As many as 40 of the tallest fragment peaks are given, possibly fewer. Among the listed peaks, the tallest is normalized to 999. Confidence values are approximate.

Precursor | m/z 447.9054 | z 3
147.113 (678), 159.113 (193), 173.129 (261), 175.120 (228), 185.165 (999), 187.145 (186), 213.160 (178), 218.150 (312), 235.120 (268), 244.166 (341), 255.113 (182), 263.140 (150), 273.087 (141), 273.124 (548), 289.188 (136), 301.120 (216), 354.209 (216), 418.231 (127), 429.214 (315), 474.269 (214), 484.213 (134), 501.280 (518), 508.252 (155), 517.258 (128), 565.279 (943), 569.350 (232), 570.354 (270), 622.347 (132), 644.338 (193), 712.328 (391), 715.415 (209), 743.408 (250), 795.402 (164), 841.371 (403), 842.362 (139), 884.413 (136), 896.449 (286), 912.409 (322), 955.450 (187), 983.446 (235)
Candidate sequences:
* IVPRDDLDEAAK | good, 90%
Molecular formula: C57H96N16O21 | Explained intensity: 34% | Bond coverage: 5 of 11
Annotated peaks:
m/z 147.11: y1
m/z 185.17: a2
m/z 213.16: b2
m/z 218.15: y2
m/z 289.19: y3
m/z 418.23: y4
m/z 484.21: int(PRDD)
m/z 565.28: y10 2+
m/z 712.33: int(PRDDLD)

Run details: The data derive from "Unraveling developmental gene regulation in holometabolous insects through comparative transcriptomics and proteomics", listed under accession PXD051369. Organism(s): Bombyx mori. The sample: material: whole animal; time: pupa, day 3 post-pupation; stage: pupa. The peptides come from proteins digested with trypsin. Fragmentation: HCD; instrument: Orbitrap Exploris 480.